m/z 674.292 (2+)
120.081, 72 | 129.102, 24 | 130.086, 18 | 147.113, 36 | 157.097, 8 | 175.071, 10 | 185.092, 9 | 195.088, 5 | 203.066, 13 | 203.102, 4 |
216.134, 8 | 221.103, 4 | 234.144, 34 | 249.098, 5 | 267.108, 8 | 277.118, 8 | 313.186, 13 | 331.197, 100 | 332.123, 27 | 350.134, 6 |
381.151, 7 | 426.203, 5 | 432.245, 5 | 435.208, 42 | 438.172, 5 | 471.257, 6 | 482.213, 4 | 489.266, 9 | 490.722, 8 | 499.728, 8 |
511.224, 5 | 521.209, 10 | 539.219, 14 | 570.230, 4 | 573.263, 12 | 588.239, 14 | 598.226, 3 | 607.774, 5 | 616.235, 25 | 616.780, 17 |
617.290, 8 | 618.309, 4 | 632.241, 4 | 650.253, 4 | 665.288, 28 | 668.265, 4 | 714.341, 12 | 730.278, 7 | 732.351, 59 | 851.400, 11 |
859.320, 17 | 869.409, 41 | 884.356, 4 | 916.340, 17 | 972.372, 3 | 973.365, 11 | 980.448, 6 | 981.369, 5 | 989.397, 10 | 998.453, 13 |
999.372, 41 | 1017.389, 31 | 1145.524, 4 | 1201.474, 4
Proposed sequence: DSFEHGGEGTPSK 99%
Molecular formula: C56H82N16O23; Calculated monoisotopic mass: 1346.5739 Da; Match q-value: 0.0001; Protein's organism: Marchantia polymorpha; Neutral mass: 1346.569 Da; Order taken from the database: none
Peaks accounted for: 120.081 is imm F; 129.102 is y1-H2O; 130.086 is y1-NH3; 147.113 is y1; 157.097 is internal-PS-CO; 175.071 is a2; 185.092 is internal-PS; 195.088 is internal-HG; 203.066 is b2; 216.134 is y2-H2O; 234.144 is y2; 249.098 is internal-EH-H2O; 267.108 is internal-EH; 277.118 is internal-FE; 313.186 is y3-H2O; 331.197 is y3; 332.123 is b3-H2O; 350.134 is b3; 381.151 is internal-EHGG; 426.203 is y9-H2O++; 432.245 is y4; 435.208 is y9++; 471.257 is y5-H2O; 489.266 is y5; 490.722 is y10-H2O++; 499.728 is y10++; 573.263 is y11++; 588.239 is a5; 598.226 is b5-H2O; 607.774 is y12-H2O++; 616.235 is b5; 616.780 is y12++; 618.309 is y6; 665.288 is p-H2O++; 714.341 is y8-H2O; 730.278 is b7; 732.351 is y8; 851.400 is y9-H2O; 859.320 is b8; 869.409 is y9; 916.340 is b9; 980.448 is y10-H2O; 989.397 is a10; 998.453 is y10; 999.372 is b10-H2O; 1017.389 is b10; 1145.524 is y11; 1201.474 is b12

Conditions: Derived from Marchantia polymorpha. Digestion of the proteins employed trypsin. Run on Orbitrap Exploris 480, fragmented with HCD.